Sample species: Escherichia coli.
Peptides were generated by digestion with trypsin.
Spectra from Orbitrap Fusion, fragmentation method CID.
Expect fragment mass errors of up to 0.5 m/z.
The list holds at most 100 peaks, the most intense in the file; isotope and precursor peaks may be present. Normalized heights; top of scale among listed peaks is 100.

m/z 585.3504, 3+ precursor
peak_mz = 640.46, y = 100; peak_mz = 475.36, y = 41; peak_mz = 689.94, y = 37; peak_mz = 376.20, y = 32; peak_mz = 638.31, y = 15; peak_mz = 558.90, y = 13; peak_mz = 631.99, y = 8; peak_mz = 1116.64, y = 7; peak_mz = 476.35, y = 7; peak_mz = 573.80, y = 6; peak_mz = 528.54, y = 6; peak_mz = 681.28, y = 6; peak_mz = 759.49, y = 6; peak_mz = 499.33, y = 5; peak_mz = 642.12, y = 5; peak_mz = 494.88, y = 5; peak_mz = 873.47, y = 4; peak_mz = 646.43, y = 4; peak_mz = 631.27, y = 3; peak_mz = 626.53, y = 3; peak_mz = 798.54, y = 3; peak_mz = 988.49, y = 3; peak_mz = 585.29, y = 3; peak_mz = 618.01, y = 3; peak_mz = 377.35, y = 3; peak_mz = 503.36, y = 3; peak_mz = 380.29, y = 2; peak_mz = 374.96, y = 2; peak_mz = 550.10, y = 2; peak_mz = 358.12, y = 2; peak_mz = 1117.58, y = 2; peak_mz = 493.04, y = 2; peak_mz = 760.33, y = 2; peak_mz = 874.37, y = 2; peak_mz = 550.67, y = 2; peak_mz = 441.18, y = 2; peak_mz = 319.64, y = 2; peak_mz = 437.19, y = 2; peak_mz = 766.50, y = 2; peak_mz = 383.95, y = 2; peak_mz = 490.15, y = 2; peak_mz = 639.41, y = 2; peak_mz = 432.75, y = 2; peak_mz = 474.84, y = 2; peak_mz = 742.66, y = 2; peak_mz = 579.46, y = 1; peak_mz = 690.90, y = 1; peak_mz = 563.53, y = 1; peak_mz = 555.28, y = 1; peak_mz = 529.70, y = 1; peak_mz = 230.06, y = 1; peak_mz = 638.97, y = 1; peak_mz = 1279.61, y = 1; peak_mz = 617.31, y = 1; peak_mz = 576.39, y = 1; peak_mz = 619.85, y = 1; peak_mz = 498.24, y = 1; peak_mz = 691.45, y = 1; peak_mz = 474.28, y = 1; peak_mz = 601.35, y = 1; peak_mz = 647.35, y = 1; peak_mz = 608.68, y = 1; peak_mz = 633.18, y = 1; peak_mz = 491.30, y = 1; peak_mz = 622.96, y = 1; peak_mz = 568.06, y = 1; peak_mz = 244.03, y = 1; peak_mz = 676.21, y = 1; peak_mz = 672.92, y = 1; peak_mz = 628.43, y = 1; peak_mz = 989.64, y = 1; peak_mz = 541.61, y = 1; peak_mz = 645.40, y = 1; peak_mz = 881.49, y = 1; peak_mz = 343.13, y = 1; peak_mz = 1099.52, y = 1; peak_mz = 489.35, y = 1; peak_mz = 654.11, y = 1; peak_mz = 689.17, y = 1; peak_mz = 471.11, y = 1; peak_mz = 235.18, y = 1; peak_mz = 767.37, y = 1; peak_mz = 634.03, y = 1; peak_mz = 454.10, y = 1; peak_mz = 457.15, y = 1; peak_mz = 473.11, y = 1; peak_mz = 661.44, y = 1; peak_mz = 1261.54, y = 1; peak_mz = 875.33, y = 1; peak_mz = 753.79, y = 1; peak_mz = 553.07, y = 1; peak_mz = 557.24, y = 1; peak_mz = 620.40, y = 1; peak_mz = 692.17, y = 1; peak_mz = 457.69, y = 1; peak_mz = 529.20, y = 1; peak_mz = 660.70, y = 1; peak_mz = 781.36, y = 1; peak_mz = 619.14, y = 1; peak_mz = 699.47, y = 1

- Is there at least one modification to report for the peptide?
  Yes; a TMT 6/10/11-plex tag on the N-terminus and a TMT 6/10/11-plex tag on K11.

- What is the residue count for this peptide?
  Residues: 11.

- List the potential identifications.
  (tmt)-VGIFLNDQYVK(tmt)
Reliability: 99%

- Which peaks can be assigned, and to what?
  376.20: y1 +K(tmt), 475.36: y2 +V, 638.31: y3 +Y, 499.33: b3 +(tmt)-VGI, 646.43: b4 +F, 759.49: b5 +L, 380.29: b5++, 873.47: b6 +N, 988.49: b7 +D, 494.88: b7++, 1116.64: b8 +Q, 558.90: b8++, 640.46: b9++ +Y, 689.94: b10++ +V, 377.35: y1 iso1, 476.35: y2 iso1, 647.35: b4 iso1, 760.33: b5 iso1, 874.37: b6 iso1, 989.64: b7 iso1, 1117.58: b8 iso1

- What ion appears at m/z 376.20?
  At m/z 376.20: y1, corresponding to the last residue (K), charge 1+.

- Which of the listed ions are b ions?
  b3, b4, b5, b6, b7, b8, b9 and b10.

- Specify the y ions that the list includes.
  y1, y2 and y3.